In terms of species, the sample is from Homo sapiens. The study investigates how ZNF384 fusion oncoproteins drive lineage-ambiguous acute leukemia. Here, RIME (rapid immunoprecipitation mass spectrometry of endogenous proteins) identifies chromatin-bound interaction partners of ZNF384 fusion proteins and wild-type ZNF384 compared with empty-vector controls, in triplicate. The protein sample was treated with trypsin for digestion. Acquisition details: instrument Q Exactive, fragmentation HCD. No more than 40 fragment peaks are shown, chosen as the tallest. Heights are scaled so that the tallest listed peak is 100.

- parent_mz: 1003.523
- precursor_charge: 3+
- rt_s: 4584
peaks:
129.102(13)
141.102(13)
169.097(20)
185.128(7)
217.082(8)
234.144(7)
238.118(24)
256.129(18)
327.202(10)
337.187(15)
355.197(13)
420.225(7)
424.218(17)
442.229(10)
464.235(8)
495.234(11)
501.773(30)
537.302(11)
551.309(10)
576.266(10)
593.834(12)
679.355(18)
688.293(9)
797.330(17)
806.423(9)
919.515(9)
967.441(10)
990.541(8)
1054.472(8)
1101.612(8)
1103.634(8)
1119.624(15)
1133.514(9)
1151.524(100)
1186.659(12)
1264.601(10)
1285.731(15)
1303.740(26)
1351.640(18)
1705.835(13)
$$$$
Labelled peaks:
m/z 234.144: y2
m/z 464.235: y4
m/z 797.330: y7
m/z 967.441: y9
m/z 1054.472: y10
m/z 1151.524: y11
m/z 576.266: y11^2+
m/z 1264.601: y12
m/z 1351.640: y13
m/z 1705.835: y17
m/z 185.128: b2
m/z 679.355: b6
m/z 990.541: b9
m/z 1103.634: b10
m/z 1303.740: b12
m/z 129.102: y1-18
m/z 1133.514: y11-18
m/z 1186.659: b11-18
m/z 593.834: b11-18^2+
m/z 1285.731: b12-18
m/z 141.102: internal-AP-28
m/z 169.097: internal-AP
m/z 217.082: internal-DT
m/z 238.118: internal-PAS-18
m/z 256.129: internal-PAS
m/z 355.197: internal-VPAS
m/z 442.229: internal-PASVS
m/z 495.234: internal-PPHY
Sequence: LAPPHYPTLLTVPASVSLPSGISMDTESK 90%
Calculated mass: 3007.5576 Da
Matched intensity: 75%
Bond coverage: 13 of 28
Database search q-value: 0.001
Source protein: Zinc finger protein 384 (ZNF384, Q8TF68)
Species: Homo sapiens
Specificity: one end was not made by the enzyme